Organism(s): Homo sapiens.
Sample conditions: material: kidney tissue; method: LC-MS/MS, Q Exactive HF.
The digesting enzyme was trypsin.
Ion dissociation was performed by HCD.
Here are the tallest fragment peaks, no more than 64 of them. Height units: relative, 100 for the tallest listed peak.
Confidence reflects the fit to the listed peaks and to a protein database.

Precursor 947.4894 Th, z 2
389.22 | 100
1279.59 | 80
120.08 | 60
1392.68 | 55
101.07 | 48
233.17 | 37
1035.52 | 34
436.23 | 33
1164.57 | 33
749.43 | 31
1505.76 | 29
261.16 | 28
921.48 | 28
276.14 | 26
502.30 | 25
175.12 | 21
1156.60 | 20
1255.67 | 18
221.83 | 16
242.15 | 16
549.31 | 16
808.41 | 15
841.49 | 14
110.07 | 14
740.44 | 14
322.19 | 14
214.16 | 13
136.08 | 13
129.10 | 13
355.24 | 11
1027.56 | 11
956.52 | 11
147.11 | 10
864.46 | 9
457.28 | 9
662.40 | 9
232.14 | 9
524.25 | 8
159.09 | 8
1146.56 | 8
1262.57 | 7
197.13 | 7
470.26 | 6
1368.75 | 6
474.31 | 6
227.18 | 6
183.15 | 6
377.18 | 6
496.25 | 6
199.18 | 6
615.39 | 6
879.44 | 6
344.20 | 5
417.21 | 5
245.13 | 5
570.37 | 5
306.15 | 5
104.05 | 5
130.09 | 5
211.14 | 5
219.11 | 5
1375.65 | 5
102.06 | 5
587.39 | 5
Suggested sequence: LFQLLDENGDSLINFR
How sure: high
Mods: none; Chemical formula: C85H132N22O27; Source protein: TBC1 domain family member 9 (TBC1D9, Q6ZT07); Observed mass: 1892.964 Da; Stretches of unproven order: L1-F2
Fragment assignments:
- 175.12: y1
- 322.19: y2
- 436.23: y3
- 549.31: y4
- 662.40: y5
- 749.43: y6
- 864.46: y7
- 921.48: y8
- 1035.52: y9
- 1164.57: y10
- 1279.59: y11
- 1392.68: y12
- 1505.76: y13
- 261.16: b2
- 389.22: b3
- 502.30: b4
- 615.39: b5
- 1146.56: y10-H2O
- 1262.57: y11-NH3
- 1375.65: y12-NH3
- 808.41: y14-H2O++
- 233.17: a2
- 474.31: a4
- 587.39: a5
- 199.18: internal LL-CO
- 214.16: internal QL-CO
- 227.18: internal LL
- 242.15: internal QL
- 276.14: internal FQ
- 355.24: internal QLL
- 470.26: internal QLLD
- 101.07: imm. Q
- 102.06: imm. E
- 120.08: imm. F